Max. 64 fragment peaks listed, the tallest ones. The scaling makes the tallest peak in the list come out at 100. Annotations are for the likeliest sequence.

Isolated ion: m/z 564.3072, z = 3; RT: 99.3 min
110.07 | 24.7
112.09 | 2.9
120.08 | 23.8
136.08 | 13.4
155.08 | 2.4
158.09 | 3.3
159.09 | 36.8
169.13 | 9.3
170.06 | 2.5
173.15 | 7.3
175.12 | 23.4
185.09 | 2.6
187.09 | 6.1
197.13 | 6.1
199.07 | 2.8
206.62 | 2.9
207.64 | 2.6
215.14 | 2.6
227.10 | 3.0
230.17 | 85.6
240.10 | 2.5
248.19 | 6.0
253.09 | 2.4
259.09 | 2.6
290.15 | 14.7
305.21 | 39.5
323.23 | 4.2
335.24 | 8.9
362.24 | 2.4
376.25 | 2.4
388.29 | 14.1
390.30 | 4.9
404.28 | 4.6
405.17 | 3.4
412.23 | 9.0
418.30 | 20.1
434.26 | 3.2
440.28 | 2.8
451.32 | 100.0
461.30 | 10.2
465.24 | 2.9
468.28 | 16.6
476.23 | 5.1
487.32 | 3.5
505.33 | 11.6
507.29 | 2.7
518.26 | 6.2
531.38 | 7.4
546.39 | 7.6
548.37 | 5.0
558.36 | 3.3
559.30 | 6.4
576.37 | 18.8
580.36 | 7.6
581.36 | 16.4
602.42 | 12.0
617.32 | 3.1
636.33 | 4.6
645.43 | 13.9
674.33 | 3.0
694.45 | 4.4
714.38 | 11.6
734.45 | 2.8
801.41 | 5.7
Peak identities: 175.12 (y1) | 290.15 (y2) | 405.17 (y3) | 518.26 (y4) | 617.32 (y5) | 714.38 (y6) | 801.41 (y7) | 418.30 (b1) | 505.33 (b2) | 576.37 (b3) | 158.09 (y1-NH3) | 487.32 (b2-H2O) | 558.36 (b3-H2O) | 390.30 (a1) | 548.37 (a3) | 112.09 (R-NH3 immonium) | 159.09 (W immonium) | 305.21 (whole tag)
Shortlist:
1. [TMTpro]-ISAWQSPVLDDR (confident)
Mods: a TMTpro tag on the N-terminus | Theoretical neutral mass: 1689.9011 Da | Error: -0.8 ppm | Share of listed intensity explained: 31% | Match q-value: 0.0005 | Taxon: Homo sapiens | Order taken from the database: W4-Q5

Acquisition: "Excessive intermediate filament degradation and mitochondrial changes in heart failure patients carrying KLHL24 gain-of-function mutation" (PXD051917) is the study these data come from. The sample analysed here came from Homo sapiens. enzyme=trypsin. How were the spectra acquired? On Orbitrap Exploris 480, using HCD.